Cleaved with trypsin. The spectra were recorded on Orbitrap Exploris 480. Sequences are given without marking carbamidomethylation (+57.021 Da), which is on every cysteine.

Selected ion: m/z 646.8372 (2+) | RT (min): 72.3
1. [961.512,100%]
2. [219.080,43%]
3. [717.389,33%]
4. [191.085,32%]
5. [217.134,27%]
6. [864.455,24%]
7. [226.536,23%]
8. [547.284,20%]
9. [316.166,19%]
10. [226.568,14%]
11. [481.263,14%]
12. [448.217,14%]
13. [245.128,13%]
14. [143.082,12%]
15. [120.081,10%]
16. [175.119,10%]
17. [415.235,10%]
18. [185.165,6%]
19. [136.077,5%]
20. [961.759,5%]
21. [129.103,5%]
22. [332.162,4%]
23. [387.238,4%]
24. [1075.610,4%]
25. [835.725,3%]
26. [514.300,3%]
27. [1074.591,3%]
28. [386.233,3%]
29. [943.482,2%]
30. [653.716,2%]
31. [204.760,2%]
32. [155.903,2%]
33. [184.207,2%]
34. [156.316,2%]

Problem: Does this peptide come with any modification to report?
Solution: No, none to report.

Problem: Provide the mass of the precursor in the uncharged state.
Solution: In daltons, 1291.660, from (m/z − 1.00728) × 2.

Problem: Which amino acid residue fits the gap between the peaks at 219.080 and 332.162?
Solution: Delta = 113.082; match: leucine or isoleucine (L/I) (residue mass 113.084).

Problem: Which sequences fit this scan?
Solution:
1. SMIPFAVVGSER 0.99

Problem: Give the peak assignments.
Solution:
imm F	120.081
y1	175.119
a2	191.085
internal PF-CO	217.134
b2	219.080
internal PF	245.128
internal PFA	316.166
b3	332.162
internal PFAV	415.235
y4	448.217
y9++	481.263
internal PFAVV	514.300
y5	547.284
y7	717.389
y8	864.455
y9	961.512
y10	1074.591

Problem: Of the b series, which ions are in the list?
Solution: b2 and b3.

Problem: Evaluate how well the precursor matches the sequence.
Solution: Calculation gives m/z 646.8370, hence an error of +0.3 ppm.

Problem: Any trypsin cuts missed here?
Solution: None.